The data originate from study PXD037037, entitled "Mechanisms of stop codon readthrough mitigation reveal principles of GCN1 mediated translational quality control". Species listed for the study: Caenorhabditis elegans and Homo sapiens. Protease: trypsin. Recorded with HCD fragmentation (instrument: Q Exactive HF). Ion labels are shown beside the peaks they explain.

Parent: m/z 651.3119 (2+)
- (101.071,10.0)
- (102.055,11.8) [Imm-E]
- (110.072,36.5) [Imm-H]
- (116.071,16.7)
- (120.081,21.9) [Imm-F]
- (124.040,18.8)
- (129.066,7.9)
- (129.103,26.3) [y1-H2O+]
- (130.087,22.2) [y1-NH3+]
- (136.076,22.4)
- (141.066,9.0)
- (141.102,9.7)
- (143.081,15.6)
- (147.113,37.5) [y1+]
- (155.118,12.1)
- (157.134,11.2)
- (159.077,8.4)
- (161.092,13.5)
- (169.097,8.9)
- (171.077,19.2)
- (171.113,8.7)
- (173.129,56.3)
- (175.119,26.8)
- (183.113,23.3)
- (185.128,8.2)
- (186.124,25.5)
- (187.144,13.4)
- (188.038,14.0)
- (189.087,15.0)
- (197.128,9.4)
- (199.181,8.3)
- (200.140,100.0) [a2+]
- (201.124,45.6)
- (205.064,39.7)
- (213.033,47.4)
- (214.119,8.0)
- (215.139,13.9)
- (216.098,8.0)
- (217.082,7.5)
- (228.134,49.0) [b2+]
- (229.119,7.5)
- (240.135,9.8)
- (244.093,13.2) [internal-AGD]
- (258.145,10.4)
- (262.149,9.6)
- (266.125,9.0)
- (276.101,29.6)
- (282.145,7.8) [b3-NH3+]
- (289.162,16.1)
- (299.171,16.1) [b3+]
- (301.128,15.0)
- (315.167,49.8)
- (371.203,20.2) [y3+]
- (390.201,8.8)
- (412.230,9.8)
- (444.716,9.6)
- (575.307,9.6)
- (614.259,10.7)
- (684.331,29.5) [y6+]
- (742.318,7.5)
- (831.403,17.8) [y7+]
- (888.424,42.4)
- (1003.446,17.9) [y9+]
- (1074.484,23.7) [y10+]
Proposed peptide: NLAGDFPSEHSK
Match confidence: 0.90
Other candidates: NLADGFPSEHSK [0.10]
Modified residues: none
Formula: C56H84N16O20
Monoisotopic mass: 1300.6048 Da
Share of listed intensity explained: 36%
Backbone bonds with an ion: 6 of 11
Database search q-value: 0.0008
Protein match: Protein pat-12 (pat-12, Q95QA6)
Protein positions: 115-126
Species: Caenorhabditis elegans
Precursor neutral mass: 1300.609 Da